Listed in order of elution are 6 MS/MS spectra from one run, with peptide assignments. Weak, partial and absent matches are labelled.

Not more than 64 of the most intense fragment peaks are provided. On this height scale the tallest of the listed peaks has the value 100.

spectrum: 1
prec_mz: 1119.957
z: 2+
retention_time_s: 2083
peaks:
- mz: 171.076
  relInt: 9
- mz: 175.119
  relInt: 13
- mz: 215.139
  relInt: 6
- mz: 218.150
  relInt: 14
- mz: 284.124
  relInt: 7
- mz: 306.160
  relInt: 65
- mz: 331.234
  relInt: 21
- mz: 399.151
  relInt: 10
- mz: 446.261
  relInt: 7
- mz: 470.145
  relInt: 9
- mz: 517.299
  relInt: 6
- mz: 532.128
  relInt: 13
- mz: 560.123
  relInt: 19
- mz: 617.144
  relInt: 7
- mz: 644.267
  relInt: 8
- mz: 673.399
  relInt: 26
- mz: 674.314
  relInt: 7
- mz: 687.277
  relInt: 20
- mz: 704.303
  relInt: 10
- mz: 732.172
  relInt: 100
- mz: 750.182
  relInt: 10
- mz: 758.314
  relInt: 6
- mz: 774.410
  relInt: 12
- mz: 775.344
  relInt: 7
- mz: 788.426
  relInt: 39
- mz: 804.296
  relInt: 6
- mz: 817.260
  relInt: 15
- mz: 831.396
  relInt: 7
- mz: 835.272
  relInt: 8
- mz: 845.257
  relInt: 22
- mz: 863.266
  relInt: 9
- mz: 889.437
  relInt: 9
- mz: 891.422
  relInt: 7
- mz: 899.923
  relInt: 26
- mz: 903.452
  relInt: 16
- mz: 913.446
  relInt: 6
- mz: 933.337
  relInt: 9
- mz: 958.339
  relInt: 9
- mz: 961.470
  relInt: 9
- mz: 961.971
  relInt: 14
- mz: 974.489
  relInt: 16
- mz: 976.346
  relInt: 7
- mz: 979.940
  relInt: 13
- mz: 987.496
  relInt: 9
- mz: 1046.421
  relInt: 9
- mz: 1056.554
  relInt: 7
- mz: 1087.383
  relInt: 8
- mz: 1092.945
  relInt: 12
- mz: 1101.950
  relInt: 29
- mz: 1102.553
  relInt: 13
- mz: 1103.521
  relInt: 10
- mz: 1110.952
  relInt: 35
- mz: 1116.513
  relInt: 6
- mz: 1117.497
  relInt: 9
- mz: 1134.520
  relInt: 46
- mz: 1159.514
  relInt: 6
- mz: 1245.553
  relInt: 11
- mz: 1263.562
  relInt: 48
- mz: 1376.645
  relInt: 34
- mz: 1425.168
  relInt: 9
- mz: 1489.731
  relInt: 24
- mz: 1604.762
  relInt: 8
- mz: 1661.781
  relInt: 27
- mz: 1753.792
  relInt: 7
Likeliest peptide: EC(cam)C(triox)HGDLLEC(cam)ADDRADLAK
Reliability: good
Labelled peaks: y2 (218.15), y3 (331.23), y4 (446.26), y5 (517.30), b4-H2O (560.12), b5-H2O (617.14), y6 (673.40), b6-H2O (732.17), b6 (750.18), y7 (788.43), y15++ (831.40), a7 (835.27), b7-H2O (845.26), b7 (863.27), y16++ (899.92), y8 (903.45), b8-H2O (958.34), y9 (974.49), b8 (976.35), y18-H2O++ (1046.42), b9-H2O (1087.38), parent-H2O++ (1110.95), y10-H2O (1116.51), y10-NH3 (1117.50), y10 (1134.52), y11-H2O (1245.55), y11 (1263.56), y12 (1376.65), y13 (1489.73), y14 (1604.76), y15 (1661.78)

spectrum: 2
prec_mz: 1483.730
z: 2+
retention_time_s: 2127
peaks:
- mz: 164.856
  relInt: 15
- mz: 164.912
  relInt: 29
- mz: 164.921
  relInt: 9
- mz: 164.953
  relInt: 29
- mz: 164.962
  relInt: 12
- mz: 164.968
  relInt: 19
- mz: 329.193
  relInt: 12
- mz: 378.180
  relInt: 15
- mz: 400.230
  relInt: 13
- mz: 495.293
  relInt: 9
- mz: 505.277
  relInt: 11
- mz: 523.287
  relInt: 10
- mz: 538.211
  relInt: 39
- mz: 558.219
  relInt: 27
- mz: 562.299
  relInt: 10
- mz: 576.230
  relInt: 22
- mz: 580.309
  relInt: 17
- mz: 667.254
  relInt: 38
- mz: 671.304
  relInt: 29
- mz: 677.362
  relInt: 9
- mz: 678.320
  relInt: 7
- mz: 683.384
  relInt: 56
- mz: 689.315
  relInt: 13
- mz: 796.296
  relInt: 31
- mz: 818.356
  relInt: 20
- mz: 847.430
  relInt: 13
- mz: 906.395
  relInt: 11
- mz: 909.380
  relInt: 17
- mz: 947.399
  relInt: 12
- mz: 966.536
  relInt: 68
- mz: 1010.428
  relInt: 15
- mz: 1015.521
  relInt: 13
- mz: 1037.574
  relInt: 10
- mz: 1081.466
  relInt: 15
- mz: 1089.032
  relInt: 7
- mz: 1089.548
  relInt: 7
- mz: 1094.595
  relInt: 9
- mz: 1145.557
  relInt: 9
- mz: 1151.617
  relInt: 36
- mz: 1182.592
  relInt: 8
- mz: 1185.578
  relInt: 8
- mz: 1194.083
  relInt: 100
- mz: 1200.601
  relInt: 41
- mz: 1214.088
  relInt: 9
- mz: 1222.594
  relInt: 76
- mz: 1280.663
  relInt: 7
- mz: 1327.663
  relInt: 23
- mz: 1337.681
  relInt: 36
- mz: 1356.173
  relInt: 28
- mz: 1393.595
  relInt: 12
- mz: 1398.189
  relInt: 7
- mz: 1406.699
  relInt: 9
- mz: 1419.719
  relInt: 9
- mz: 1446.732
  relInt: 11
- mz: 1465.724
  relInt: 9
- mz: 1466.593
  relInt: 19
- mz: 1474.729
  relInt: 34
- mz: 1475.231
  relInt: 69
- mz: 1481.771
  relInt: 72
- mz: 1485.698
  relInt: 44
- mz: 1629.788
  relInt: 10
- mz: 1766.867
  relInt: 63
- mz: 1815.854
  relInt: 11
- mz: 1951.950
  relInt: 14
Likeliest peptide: not identified

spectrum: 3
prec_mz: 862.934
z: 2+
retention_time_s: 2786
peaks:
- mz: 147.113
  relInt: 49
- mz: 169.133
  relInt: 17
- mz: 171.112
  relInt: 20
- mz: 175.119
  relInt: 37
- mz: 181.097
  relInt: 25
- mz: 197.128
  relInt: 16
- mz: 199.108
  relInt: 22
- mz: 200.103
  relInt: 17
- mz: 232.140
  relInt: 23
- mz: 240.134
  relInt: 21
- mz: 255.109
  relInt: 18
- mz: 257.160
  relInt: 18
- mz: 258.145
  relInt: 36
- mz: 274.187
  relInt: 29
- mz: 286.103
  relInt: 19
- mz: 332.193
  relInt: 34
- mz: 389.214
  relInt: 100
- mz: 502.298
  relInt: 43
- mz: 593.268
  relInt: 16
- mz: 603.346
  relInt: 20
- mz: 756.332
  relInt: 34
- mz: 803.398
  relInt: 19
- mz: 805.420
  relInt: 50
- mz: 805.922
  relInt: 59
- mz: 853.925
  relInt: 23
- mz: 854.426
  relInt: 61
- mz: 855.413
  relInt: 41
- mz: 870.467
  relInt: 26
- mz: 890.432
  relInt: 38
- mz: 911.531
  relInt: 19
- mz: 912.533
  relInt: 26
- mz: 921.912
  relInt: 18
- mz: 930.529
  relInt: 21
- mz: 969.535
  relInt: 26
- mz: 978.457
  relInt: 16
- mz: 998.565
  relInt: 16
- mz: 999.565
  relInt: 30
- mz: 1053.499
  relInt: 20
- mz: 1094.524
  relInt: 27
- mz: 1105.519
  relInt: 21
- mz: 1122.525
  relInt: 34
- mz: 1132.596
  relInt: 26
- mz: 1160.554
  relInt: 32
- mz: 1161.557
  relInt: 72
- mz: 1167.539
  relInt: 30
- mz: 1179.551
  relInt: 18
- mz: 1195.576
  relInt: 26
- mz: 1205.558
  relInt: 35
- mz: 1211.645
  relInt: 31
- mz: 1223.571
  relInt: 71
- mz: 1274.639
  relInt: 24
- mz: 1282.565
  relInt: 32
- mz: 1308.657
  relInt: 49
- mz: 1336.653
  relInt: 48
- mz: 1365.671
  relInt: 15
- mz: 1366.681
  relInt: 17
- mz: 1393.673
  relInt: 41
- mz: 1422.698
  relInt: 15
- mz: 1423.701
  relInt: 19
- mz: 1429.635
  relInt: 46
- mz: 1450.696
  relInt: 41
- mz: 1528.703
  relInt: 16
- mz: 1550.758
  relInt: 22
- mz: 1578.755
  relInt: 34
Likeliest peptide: DRSSFYVN(-nh3)GLTLGGQK
Reliability: fair
Labelled peaks: y1 (147.11), internal-GL (171.11), b2-NH3 (255.11), y2-H2O (257.16), y2-NH3 (258.15), y3 (332.19), y4 (389.21), y5 (502.30), b5 (593.27), y6 (603.35), b6 (756.33), y15++ (805.42), y15++ iso1 (805.92), parent-H2O++ (853.93), parent-NH3++ (854.43), y9 (870.47), y10 (969.54), a10 (1094.52), b10 (1122.53), y11 (1132.60), a11 (1195.58), b11-H2O (1205.56), b11 (1223.57), a12 (1308.66), b12 (1336.65), a13 (1365.67), a13 iso1 (1366.68), b13 (1393.67), a14 (1422.70), a14 iso1 (1423.70), b14 (1450.70), a15 (1550.76), b15 (1578.76)

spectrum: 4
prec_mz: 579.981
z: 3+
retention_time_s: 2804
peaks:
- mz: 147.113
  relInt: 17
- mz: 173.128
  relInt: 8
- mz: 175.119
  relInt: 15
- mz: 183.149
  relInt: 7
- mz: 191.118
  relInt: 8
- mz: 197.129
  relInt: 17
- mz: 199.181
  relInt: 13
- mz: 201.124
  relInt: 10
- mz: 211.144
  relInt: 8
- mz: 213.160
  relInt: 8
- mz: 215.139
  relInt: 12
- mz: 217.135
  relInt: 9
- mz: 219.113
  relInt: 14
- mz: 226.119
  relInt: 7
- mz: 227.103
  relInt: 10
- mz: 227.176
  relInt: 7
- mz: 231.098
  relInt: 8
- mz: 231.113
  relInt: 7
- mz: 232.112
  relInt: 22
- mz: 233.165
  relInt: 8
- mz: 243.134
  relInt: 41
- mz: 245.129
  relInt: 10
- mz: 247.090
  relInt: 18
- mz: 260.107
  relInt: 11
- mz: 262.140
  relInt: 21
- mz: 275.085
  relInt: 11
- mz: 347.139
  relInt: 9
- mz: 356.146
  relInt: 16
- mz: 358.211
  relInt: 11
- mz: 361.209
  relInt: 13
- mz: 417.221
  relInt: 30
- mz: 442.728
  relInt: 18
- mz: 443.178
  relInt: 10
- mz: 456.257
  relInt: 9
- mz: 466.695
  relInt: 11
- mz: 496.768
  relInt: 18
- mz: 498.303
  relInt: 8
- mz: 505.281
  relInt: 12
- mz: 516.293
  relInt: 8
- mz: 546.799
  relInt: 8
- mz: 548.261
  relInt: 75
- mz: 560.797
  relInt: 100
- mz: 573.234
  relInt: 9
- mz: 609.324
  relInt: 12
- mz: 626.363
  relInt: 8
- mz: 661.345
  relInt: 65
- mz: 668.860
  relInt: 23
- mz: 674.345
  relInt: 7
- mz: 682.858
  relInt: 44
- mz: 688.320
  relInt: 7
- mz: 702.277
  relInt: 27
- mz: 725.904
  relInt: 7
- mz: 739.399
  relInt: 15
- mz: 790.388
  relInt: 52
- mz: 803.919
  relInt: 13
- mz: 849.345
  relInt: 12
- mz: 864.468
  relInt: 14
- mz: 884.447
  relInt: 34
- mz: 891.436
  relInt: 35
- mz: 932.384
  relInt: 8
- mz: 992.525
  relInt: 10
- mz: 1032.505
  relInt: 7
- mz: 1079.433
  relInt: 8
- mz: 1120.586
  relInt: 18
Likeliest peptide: RLLDTAGHQQPFLEL
Reliability: firm
Source protein: Inhibin beta E chain (INHBE, P58166)
Location: 207-221
Organism: Homo sapiens
Labelled peaks: y2-H2O (243.13), internal-PFL (358.21), b9++ (496.77), b4 (498.30), b10++ (560.80), b11++ (609.32), b12-NH3++ (674.35), b12++ (682.86), b13++ (739.40), b14++ (803.92), b8 (864.47), b9 (992.53), b10 (1120.59)

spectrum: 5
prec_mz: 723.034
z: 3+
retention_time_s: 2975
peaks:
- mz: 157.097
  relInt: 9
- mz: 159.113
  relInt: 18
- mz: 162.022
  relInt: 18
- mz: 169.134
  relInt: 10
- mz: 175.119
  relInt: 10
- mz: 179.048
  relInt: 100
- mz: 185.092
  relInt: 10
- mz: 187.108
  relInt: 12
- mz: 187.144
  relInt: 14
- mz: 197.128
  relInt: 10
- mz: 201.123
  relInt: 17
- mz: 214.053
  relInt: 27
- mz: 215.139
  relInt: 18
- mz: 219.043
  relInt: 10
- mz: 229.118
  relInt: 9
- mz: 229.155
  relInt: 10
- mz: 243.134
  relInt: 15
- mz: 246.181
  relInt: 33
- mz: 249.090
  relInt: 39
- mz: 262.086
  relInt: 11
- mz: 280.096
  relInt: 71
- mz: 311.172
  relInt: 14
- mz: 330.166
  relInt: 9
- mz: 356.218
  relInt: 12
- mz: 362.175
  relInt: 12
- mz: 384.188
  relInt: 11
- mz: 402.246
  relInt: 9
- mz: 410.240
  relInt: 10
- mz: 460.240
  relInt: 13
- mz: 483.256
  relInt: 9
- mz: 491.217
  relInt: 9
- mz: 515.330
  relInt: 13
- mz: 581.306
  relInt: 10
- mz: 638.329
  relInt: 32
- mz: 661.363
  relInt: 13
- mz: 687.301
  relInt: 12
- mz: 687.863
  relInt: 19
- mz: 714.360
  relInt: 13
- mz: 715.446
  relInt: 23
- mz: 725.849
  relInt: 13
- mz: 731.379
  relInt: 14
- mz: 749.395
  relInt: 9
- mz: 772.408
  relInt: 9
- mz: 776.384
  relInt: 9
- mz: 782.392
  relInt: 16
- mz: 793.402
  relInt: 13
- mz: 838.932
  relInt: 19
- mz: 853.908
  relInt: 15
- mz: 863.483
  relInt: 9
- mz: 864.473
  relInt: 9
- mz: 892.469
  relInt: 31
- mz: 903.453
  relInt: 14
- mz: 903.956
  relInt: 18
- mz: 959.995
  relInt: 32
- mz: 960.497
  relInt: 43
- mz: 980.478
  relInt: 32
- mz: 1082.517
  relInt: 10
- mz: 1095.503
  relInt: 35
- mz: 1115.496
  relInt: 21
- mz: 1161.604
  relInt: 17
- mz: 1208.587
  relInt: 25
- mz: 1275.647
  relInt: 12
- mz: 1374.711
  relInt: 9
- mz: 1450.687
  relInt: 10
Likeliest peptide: LTGM(ox)AFRVPTANVSVVDLTC(cam)
Reliability: good
Source protein: Glyceraldehyde-3-phosphate dehydrogenase (GAPDH, P04406)
Location: 228-247
Organism: Homo sapiens
Labelled peaks: y1 (179.05), a2 (187.14), b2-H2O (197.13), b2 (215.14), y2-H2O (262.09), y2 (280.10), internal-DLT (330.17), internal-PTAN (384.19), internal-PTANV (483.26), b11++ (581.31), b12++ (638.33), b13++ (687.86), b14++ (731.38), b7 (793.40), a8 (864.47), b8 (892.47), b11 (1161.60), b12 (1275.65), b13 (1374.71)

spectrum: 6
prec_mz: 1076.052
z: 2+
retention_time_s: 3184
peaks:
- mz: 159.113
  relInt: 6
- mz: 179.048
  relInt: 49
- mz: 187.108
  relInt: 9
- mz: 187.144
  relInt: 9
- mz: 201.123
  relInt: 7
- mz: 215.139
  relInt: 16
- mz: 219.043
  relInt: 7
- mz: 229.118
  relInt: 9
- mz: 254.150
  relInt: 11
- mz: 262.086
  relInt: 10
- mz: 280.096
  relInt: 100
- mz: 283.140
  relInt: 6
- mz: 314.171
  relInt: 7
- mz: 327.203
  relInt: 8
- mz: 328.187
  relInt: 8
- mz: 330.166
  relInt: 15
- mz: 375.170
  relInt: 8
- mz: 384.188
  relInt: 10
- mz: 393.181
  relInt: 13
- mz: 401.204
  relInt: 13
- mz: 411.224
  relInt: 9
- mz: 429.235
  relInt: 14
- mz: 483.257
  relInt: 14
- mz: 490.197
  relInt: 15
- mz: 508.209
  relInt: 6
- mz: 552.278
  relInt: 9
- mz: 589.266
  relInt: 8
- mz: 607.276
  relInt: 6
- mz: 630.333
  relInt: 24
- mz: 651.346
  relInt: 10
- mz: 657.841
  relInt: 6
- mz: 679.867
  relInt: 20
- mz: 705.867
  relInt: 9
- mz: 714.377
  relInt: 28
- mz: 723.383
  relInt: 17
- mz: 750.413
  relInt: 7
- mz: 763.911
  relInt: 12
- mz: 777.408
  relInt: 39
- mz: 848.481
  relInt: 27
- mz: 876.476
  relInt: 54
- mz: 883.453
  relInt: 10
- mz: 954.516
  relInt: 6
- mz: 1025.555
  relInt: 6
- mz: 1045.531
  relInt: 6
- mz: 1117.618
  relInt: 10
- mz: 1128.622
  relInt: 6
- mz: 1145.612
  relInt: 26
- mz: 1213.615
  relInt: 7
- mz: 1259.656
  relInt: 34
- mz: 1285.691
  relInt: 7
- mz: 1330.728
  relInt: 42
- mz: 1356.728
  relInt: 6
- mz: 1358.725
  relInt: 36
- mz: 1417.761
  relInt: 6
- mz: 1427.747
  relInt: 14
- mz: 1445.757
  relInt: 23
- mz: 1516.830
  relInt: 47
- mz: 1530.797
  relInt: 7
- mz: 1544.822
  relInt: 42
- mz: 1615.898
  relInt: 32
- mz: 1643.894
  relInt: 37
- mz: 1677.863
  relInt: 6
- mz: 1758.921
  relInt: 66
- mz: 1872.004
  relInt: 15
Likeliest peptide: LTGMAFRVPTANVSVVDLTC(cam)
Reliability: firm
Source protein: Glyceraldehyde-3-phosphate dehydrogenase (GAPDH, P04406)
Location: 228-247
Organism: Homo sapiens
Labelled peaks: internal-VS-CO (159.11), y1 (179.05), internal-VS (187.11), a2 (187.14), internal-DL-CO (201.12), b2 (215.14), internal-DL (229.12), b3-H2O (254.15), y2-H2O (262.09), y2 (280.10), internal-VVD (314.17), internal-VDL (328.19), internal-DLT (330.17), y3-H2O (375.17), internal-PTAN (384.19), y3 (393.18), internal-SVVD (401.20), internal-VDLT (429.24), internal-PTANV (483.26), y4-H2O (490.20), y4 (508.21), y5-H2O (589.27), y5 (607.28), b12++ (630.33), b13++ (679.87), b14-H2O++ (714.38), b14++ (723.38), b15-H2O++ (763.91), b7 (777.41), a8 (848.48), b8 (876.48), a11 (1117.62), b11 (1145.61), b12 (1259.66), a13 (1330.73), b13 (1358.73), a14 (1417.76), b14-H2O (1427.75), b14 (1445.76), a15 (1516.83), y14 (1530.80), b15 (1544.82), a16 (1615.90), b16 (1643.89), y15 (1677.86), b17 (1758.92), b18 (1872.00)

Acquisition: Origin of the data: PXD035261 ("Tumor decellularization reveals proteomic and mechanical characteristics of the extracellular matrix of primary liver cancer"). Organism: Homo sapiens. The digest was prepared with trypsin. Tandem mass spectra were obtained on Orbitrap Fusion Lumos by means of HCD fragmentation.